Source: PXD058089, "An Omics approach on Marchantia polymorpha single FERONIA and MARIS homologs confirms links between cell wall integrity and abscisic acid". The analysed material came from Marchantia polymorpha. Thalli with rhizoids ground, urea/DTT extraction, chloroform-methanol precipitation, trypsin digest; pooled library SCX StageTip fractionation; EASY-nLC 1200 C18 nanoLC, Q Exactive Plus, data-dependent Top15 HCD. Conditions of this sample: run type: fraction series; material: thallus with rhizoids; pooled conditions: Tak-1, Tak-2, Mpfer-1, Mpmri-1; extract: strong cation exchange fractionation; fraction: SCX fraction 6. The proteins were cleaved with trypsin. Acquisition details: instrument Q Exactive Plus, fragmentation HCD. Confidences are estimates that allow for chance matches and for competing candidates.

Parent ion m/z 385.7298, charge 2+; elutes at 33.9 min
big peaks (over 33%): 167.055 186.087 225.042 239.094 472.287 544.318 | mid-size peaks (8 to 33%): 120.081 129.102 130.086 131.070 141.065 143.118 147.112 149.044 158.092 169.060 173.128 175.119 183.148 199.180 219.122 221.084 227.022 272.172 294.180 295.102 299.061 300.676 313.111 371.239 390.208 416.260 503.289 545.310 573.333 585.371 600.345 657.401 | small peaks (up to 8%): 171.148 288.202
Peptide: ANLTVPR (confident)
Mods: none | Explained intensity: 24% | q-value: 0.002 | Observed mass: 769.445 Da | Order not fixed by the main ion series: A1-N2
Labelled peaks: y1 = 175.119 | y2 = 272.172 | y3 = 371.239 | y4 = 472.287 | y5 = 585.371 | b2 = 186.087 | b2-17 = 169.060 | a2 = 158.092